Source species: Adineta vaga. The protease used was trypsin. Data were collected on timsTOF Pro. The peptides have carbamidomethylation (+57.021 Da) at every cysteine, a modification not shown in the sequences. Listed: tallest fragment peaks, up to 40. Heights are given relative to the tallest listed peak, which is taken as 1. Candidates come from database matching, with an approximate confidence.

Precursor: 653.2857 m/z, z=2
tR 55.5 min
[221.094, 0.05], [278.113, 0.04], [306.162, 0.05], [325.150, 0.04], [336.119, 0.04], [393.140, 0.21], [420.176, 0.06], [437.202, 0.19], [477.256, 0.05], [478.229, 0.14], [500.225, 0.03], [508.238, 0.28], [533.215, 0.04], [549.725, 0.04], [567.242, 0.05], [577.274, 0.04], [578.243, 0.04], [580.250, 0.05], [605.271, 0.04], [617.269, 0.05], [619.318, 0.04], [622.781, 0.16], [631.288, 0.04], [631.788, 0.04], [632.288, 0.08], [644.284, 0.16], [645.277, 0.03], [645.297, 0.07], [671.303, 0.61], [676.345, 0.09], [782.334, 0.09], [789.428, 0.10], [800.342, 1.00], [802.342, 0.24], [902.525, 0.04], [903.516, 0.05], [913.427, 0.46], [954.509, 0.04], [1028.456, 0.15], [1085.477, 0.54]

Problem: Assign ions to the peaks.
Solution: 800.34 (y6); 671.30 (y5); 1085.48 (y9); 913.43 (y7); 508.24 (y4); 393.14 (b4); 437.20 (y3); 644.28 (precursor-H2O++); 1028.46 (y8); 782.33 (y6-H2O); 420.18 (y3-NH3); 221.09 (b2); 306.16 (y2); 336.12 (YGD internal); 278.11 (b3)

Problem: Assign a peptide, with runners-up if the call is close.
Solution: GYGDIEYAMMR
ID confidence: very strong

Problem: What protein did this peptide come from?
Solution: 5-formyltetrahydrofolate cyclo-ligase (EDS130_LOCUS6903, A0A813VUP9, Adineta ricciae), residues 396 to 406; the same sequence is also encoded elsewhere (other genes: 5).

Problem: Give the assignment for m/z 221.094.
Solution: At m/z 221.094: b2, corresponding to the first 2 residues (GY), charge 1+.